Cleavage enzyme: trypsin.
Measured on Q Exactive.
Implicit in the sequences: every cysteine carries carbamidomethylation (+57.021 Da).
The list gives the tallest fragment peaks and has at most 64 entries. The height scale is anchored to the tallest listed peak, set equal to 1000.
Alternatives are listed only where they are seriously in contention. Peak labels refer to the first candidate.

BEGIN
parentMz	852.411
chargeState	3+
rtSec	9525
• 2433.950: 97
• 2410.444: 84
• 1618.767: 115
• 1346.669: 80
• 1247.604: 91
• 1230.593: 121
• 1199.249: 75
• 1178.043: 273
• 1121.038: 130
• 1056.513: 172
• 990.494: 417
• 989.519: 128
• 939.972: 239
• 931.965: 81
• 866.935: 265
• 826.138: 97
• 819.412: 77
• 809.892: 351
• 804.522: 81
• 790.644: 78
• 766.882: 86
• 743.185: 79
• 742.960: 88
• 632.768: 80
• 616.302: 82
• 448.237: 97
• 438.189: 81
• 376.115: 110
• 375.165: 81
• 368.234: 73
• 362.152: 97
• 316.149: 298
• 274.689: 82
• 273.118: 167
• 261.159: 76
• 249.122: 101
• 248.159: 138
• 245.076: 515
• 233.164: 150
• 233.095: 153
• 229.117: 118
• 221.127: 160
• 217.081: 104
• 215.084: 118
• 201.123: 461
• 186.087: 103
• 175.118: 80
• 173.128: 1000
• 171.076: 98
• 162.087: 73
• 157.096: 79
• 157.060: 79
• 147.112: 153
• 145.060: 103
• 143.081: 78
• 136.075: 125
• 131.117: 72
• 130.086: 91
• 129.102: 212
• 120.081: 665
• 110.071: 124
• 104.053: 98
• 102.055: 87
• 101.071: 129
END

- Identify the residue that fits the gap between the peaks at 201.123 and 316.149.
  A residue mass of 115.027, that of aspartate (D), matches the observed gap of 115.026.

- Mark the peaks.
    101.071 immonium Q
  102.055 immonium E
  104.053 immonium M
  120.081 immonium F
  129.102 y1-H2O
  130.086 y1-NH3
  145.060 internal-SG
  147.112 y1
  173.128 a2
  186.087 internal-GQ
  201.123 b2
  215.084 internal-MT-H2O
  217.081 internal-DE-CO
  221.127 internal-TF-CO
  229.117 internal-LD
  233.095 internal-MT
  233.164 internal-FI-CO
  245.076 internal-DE
  248.159 y2
  249.122 internal-TF
  261.159 internal-FI
  273.118 internal-SGQ
  316.149 b3
  376.115 internal-DEM
  448.237 y4
  809.892 y15 2+
  819.412 y7
  939.972 y17 2+
  989.519 y9
  990.494 y18 2+
  1178.043 y21 2+
  1230.593 y11-NH3
  1247.604 y11
  1346.669 y12
  1618.767 y15

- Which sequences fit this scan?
  SLDEMTFISGQVEEGLKNEAETK (0.99)

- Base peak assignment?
  m/z 173.128 = a2; the first 2 residues (SL), charge 1+, minus CO.

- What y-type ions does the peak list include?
  y1, y2, y4, y7, y9, y11, y12, y15, y17, y18 and y21.

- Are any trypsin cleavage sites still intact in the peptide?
  It contains 1, located after K17.

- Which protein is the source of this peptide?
  Bm2295 (Bm2295, A0A5K1VCQ8), residues 158 to 180.